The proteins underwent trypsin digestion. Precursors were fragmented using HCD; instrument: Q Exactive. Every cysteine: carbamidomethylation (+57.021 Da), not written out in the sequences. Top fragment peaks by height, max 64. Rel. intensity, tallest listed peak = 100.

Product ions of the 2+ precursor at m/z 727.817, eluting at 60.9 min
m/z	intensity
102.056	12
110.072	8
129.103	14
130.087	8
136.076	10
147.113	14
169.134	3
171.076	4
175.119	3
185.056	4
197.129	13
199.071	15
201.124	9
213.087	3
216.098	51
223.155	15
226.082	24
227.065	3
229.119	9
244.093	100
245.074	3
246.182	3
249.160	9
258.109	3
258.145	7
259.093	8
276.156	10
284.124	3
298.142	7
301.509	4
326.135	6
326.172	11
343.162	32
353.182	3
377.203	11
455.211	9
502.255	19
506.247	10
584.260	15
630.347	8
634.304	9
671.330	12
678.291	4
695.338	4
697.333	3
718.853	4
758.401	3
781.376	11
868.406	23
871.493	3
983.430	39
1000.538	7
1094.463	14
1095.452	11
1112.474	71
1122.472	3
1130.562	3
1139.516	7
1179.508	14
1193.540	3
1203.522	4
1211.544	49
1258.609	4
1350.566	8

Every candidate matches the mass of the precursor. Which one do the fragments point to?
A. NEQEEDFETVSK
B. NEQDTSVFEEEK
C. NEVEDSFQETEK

It's C: NEVEDSFQETEK.

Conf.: very strong, 99%
Peak annotations:
m/z 102.056: imm(E)
m/z 129.103: y1-H2O
m/z 130.087: y1-NH3
m/z 147.113: y1
m/z 201.124: int(EV-CO)
m/z 216.098: a2
m/z 226.082: b2-H2O
m/z 227.065: b2-NH3
m/z 229.119: int(EV)
m/z 244.093: b2
m/z 258.109: int(QE)
m/z 258.145: y2-H2O
m/z 276.156: y2
m/z 326.135: b3-NH3
m/z 343.162: b3
m/z 377.203: y3
m/z 506.247: y4
m/z 634.304: y5
m/z 781.376: y6
m/z 868.406: y7
m/z 983.430: y8
m/z 1094.463: y9-H2O
m/z 1095.452: y9-NH3
m/z 1112.474: y9
m/z 1193.540: y10-H2O
m/z 1211.544: y10